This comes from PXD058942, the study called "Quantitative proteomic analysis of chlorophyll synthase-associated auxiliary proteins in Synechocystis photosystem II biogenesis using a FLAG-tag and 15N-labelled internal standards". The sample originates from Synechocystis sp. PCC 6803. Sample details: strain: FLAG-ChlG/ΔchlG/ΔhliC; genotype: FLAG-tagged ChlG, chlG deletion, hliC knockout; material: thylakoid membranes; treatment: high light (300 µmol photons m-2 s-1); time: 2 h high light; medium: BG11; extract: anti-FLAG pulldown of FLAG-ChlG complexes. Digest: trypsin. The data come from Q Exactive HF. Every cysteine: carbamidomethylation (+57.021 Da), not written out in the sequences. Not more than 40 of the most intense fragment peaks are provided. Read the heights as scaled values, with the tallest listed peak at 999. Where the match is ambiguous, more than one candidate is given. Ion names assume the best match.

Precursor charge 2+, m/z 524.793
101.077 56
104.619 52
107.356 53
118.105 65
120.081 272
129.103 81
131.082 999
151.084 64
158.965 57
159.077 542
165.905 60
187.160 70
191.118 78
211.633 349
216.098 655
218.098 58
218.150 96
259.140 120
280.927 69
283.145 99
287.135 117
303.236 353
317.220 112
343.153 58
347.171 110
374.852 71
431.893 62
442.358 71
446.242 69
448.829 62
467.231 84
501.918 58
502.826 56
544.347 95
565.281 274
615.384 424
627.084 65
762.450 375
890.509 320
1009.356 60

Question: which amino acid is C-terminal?
Lysine [K].

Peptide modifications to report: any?
The answer is no.

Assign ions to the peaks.
131.08 is a2, 216.10 is b3, 159.08 is b2, 615.38 is y6, 762.45 is y7, 890.51 is y9, 120.08 is imm(F), 259.14 is a4, 287.14 is b4, 317.22 is y3, 347.17 is int. FAQ, 218.15 is y2, 544.35 is y5, 129.10 is y1-H2O, 446.24 is int. FAQV

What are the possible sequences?
SAGAFAQVVAK - near certain

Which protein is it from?
Large ribosomal subunit protein uL2 (rplB, P73317), residues 157 to 167.

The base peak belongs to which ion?
The signal at m/z 131.082 corresponds to a2, namely the first 2 residues (SA), charge 1+, minus CO.

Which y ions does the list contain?
y2, y3, y5, y6, y7 and y9.